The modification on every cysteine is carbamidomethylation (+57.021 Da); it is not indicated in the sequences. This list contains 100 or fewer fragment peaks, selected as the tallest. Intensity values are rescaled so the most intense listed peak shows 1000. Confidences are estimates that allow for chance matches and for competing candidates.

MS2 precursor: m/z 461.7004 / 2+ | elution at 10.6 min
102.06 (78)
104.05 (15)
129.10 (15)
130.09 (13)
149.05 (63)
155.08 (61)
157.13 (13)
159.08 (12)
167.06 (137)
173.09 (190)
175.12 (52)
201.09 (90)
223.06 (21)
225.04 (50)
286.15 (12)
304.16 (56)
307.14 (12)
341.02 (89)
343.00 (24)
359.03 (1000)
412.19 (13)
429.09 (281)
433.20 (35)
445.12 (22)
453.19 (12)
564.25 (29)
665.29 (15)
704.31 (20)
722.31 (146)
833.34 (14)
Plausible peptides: {"AEGTMEER": 0.99}
Modified residues: none; Formula: C35H59N11O16S; Theoretical neutral mass: 921.3862 Da; Precursor error: +0.1 ppm; Explained intensity: 29%; Cleavages seen: 6 of 7; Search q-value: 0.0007; Order taken from the database: A1-E2
Interpreted peaks:
102.06,imm. E
104.05,imm. M
173.09,a2
175.12,y1
201.09,b2
286.15,y2-H2O
304.16,y2
433.20,y3
453.19,prec-NH3++
564.25,y4
665.29,y5
704.31,y6-H2O
722.31,y6
833.34,y7-H2O

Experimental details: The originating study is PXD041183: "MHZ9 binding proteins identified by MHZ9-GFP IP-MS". The sample was obtained from Oryza sativa. Sample conditions: material: etiolated seedlings; treatment: ethylene; dose: 10 μL/L; time: 8 h ethylene, 2-day-old seedlings; extract: GFP-Trap immunoprecipitation. Cleavage enzyme: trypsin. The mass spectrometer was Q Exactive.